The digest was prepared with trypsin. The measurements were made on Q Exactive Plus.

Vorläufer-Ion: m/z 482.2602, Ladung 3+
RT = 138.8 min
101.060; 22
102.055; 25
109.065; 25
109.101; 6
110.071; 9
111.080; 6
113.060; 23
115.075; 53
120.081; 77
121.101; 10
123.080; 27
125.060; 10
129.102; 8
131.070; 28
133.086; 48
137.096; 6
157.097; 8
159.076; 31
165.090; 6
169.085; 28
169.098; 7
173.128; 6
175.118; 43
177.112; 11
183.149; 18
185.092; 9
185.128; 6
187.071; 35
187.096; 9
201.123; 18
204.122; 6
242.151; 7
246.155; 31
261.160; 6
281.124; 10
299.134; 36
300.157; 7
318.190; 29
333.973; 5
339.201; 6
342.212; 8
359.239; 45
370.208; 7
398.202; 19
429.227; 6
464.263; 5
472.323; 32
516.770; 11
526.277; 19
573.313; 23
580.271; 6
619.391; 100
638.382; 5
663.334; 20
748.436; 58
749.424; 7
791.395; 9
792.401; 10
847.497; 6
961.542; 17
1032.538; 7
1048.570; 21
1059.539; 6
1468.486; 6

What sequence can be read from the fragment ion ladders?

From precursor m/z 482.2602 and charge 3+, the neutral mass comes to 1443.759 Da.

From a start of water plus a proton (19.018), the y ions read from the C-terminal end:
y1 175.118: +156.100 = R
y2 246.155: +71.037 = A
y3 359.239: +113.084 = L/I
y4 472.323: +113.084 = L/I
y5 619.391: +147.068 = F
y6 748.436: +129.045 = E
y7 847.497: +99.061 = V
y8 961.542: +114.045 = N
y9 1048.570: +87.028 = S
Between the last y ion and the whole peptide (MH+): 396.20 = a gap that this step does not resolve

b series read N-terminus first; origin at a proton (1.007):
b? 187.071: +186.064 = tentatively W, or A + D, or E + G, order unknown
b? 300.157: +113.086 = L/I

Given the precursor mass, the b ion at 300.157 and the y ion at 1048.570 break bonds that are 97.05 apart: P

Combined: <186.064>LPSNVEFLLAR. These steps give only the mass of each gap. Read L as L or I.

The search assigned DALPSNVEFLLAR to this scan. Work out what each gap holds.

DA accounts for the 186.064 gap (calc. 186.064).
The whole peptide comes to 1443.772 Da, against 1443.759 measured.

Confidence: 90%
Peak assignments:
102.055: imm E
120.081: imm F
157.097: internal-PS-28
159.076: a2
175.118: y1
185.092: internal-PS
185.128: internal-AL
187.071: b2
246.155: y2
261.160: internal-FL
281.124: internal-PSN-18
299.134: internal-PSN
300.157: b3
342.212: y3-17
359.239: y3
398.202: internal-PSNV
472.323: y4
573.313: y10(2+)
580.271: b6-18
619.391: y5
748.436: y6
847.497: y7
961.542: y8
1048.570: y9